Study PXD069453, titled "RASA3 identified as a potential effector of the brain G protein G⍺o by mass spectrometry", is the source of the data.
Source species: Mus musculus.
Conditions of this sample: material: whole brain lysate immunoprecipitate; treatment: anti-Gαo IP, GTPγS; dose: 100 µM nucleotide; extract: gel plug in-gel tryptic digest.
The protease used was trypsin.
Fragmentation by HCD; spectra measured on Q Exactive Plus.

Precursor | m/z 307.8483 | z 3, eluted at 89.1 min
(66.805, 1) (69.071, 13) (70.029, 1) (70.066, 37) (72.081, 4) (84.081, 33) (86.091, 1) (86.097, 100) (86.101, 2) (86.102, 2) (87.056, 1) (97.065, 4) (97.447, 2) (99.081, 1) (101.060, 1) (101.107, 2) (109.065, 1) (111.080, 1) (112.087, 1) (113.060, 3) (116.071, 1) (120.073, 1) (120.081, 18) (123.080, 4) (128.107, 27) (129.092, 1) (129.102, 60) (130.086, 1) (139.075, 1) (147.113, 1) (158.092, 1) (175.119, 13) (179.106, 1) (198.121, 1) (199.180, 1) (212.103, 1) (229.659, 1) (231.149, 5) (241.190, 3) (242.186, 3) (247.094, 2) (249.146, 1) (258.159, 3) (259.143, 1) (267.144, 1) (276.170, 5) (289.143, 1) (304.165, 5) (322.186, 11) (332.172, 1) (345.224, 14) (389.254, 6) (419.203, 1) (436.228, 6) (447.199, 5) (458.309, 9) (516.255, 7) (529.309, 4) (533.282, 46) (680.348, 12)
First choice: IKFPNFR (near certain)
Elemental formula: C45H68N12O9
Monoisotopic mass: 920.5232 Da
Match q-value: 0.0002
Peak annotations:
  86.097 immonium L/I
  533.282 y4+
  70.066 immonium P
  84.081 immonium K-NH3
  120.081 immonium F
  175.119 y1+
  680.348 y5+
  322.186 y2+
  516.255 y4-NH3+
  389.254 b3+
  436.228 y3+
  276.170 int(KF)
  242.186 b2+
  101.107 immonium K
  419.203 y3-NH3+
  212.103 int(PN)
  267.144 y4++
  112.087 immonium R-NH3
  87.056 immonium N
  158.092 y1-NH3+